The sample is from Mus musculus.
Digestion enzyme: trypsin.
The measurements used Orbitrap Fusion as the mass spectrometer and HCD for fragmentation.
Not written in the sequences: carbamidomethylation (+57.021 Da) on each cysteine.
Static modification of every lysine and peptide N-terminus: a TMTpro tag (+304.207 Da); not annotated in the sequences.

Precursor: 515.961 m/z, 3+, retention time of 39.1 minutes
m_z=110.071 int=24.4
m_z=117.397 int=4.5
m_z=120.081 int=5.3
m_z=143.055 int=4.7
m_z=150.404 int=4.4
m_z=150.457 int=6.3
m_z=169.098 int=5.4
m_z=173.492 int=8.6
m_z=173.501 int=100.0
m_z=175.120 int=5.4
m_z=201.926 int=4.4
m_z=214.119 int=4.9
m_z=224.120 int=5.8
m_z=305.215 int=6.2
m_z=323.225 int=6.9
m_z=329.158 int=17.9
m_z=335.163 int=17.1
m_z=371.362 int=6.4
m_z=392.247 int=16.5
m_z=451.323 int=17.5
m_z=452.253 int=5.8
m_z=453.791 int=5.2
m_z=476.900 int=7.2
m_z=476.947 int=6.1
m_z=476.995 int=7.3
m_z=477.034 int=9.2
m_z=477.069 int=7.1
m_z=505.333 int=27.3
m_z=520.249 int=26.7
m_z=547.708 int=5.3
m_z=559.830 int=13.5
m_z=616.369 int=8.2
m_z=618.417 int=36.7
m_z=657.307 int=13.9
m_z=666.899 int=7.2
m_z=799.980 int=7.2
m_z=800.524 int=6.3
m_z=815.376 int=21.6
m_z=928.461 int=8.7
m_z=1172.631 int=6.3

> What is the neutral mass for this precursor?
Result 1544.861 Da; calc: (m/z − 1.00728) × 3.

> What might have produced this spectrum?
SILISAHGNSSR - 0.99

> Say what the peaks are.
immonium H at 110.071; y_1 at 175.120; intact tag at 305.215; y_6^2+ at 329.158; b_1 at 392.247; b_2 at 505.333; y_5 at 520.249; b_3 at 618.417; y_6 at 657.307; b_5-H2O at 800.524; y_8 at 815.376; y_9 at 928.461

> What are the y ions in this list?
y1, y5, y6, y8 and y9.

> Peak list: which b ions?
b1, b2 and b3.